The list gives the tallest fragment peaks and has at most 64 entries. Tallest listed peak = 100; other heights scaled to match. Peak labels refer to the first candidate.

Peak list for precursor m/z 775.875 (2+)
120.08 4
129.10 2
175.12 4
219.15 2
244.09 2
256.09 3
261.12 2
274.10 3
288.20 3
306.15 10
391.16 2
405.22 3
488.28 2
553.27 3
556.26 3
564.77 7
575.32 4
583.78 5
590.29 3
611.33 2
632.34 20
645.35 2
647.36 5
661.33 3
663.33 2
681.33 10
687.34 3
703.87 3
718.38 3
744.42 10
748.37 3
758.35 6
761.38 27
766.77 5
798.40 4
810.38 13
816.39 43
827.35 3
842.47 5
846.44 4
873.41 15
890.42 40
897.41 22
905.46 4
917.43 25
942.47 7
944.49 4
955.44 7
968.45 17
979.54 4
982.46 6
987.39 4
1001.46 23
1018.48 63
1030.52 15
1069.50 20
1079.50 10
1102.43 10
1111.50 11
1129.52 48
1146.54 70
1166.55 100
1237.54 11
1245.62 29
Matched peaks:
- 175.12: y1 +R
- 488.28: y4 +ALE
- 575.32: y5 +S
- 632.34: y6 +G
- 761.38: y7 +E
- 890.42: y8 +E
- 1018.48: y9 +Q
- 1146.54: y10 +Q
- 1245.62: y11 +V
- 306.15: b3 +SAF
- 405.22: b4 +V
- 661.33: b6 +QQ
- 1001.46: y9-NH3
- 1129.52: y10-NH3
- 564.77: y10-H2O 2+
- 120.08: immonium F
Peptide candidates:
* SAFVQQEEGSALER - 0.99
Mods: none | Molecular formula: C65H103N19O25 | Calculated monoisotopic mass: 1549.7372 Da | Matched intensity: 44% | Bond coverage: 9 of 13 | Species: Toxoplasma gondii | Precursor neutral mass: 1549.735 Da | Stretches of unproven order: S1-F3, A11-E13
Further peaks fit a co-eluting peptide: GESLPTASEGAGSFSR [z=2] - b3 274.10, y5 553.27, y7 681.33, y9 897.41, y10 968.45, y11 1069.50, y12 1166.55

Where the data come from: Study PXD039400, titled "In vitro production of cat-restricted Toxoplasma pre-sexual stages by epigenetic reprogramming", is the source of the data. Species listed for the study: Homo sapiens and Toxoplasma gondii RH. Proteins were subjected to digestion with trypsin. These spectra were measured on Q Exactive HF.